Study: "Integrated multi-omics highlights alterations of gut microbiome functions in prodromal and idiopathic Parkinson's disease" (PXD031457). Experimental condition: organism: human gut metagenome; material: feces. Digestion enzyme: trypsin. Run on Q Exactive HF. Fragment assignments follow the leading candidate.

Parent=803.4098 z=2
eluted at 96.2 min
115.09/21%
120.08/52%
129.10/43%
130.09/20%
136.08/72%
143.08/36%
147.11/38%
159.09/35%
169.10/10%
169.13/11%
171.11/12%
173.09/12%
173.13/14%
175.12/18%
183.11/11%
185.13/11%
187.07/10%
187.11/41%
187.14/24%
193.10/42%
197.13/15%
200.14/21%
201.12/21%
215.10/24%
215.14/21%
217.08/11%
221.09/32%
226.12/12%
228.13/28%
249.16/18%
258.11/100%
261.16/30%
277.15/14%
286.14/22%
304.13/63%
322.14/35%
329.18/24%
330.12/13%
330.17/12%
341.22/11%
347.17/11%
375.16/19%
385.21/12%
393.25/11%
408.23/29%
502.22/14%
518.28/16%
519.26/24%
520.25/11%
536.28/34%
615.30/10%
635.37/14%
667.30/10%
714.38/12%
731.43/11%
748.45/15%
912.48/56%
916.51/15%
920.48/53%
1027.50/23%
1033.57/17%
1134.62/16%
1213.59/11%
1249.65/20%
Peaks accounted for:
| m/z | ion |
|---|---|
| 147.11 | y_1 +K |
| 261.16 | y_2 +N |
| 408.23 | y_3 +F |
| 536.28 | y_4 +Q |
| 920.48 | y_8 |
| 1033.57 | y_9 +L |
| 1134.62 | y_10 +T |
| 1249.65 | y_11 +D |
| 143.08 | b_2 +AA |
| 258.11 | b_3 +D |
| 129.10 | y_1-H2O |
| 130.09 | y_1-NH3 |
| 518.28 | y_4-H2O |
| 519.26 | y_4-NH3 |
| 115.09 | a_2 |
| 286.14 | int ADV |
| 341.22 | int LVQ |
| 385.21 | int GDLV |
| 120.08 | immonium F |
What it could be:
1. AADVDTLGDLVQFNK - 0.99
Modifications: none; Chemical formula: C70H112N18O25; Intensity explained: 39%; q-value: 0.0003; Neutral mass: 1604.805 Da